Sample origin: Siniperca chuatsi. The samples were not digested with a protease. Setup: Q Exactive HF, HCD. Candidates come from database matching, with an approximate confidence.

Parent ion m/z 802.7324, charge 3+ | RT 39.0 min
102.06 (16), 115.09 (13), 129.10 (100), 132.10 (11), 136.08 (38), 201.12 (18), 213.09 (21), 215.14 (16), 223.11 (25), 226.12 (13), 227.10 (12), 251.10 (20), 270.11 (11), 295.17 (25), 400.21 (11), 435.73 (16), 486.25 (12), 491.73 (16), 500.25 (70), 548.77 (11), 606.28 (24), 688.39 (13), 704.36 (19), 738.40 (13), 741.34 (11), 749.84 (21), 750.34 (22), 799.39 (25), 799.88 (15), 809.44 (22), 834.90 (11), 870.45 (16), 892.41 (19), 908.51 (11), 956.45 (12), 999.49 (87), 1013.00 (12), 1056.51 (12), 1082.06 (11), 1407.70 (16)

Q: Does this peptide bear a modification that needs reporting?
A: Nope.

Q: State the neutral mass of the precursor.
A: Applying (m/z − 1.00728) × 3 yields 2405.175 Da.

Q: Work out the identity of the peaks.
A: 132.10 is y1 +L, 295.17 is y2 +Y, 738.40 is y6, 809.44 is y7 +A, 908.51 is y8 +V, 1407.70 is y13, 704.36 is y13(2+), 400.21 is b6(2+), 870.45 is b7 +A, 435.73 is b7(2+), 999.49 is b8 +E, 500.25 is b8(2+), 548.77 is b9(2+) +P, 606.28 is b10(2+) +D, 749.84 is b13(2+) +GTE, 799.39 is b14(2+) +V, 834.90 is b15(2+) +A, 892.41 is b16(2+) +D, 956.45 is b17(2+) +K, 1013.00 is b18(2+) +I, 1056.51 is b19(2+) +S, 491.73 is b8-NH3(2+), 741.34 is b13-NH3(2+), 201.12 is internal-IS, 213.09 is internal-PD, 223.11 is internal-SY-CO, 227.10 is internal-EP, 251.10 is internal-SY, 270.11 is internal-PDG, 102.06 is imm(E), 136.08 is imm(Y), 750.34 is b13(2+) 13C

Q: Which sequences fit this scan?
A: KQREEQAEPDGTEVADKISYL, 99%

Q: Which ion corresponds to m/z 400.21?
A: For m/z 400.21, the assignment is b6(2+): the first 6 residues (KQREEQ), charge 2+.

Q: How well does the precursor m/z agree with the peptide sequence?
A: The deviation from the calculated m/z of 802.7310 is +1.8 ppm.